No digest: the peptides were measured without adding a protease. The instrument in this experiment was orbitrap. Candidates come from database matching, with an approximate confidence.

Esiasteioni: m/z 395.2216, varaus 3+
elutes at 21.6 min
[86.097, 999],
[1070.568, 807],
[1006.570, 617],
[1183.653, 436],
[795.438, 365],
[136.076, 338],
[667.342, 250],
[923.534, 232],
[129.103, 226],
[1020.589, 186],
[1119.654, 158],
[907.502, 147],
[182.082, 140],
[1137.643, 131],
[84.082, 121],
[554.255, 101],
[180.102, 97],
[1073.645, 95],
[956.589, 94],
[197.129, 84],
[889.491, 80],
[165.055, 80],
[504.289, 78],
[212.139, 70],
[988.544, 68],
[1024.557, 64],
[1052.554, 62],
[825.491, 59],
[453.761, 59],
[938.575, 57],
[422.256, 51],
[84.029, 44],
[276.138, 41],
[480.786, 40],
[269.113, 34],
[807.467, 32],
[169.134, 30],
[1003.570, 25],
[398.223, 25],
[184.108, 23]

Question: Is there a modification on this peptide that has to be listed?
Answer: Yes, the peptide is modified: oxidation on M2.

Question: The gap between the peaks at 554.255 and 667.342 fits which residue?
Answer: The observed gap, 113.087, agrees with the residue mass of leucine or isoleucine (L/I), 113.084.

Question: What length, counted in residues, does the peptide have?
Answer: 9 amino acid residues.

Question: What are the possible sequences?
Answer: IM(+15.99)KKIRESY, 0.99

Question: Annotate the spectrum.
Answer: 84.082: Imm-K-NH3; 86.097: Imm-L/I; 136.076: Imm-Y; 182.082: y1; 197.129: b2-CH4SO; 269.113: y2; 276.138: internal M(+15.99)K; 398.223: y6(2+); 453.761: y7-NH3(2+); 554.255: y4; 667.342: y5; 795.438: y6; 923.534: y7; 938.575: b8-CH4SO; 1006.570: y8-CH4SO; 1052.554: y8-H2O; 1070.568: y8; 1183.653: parent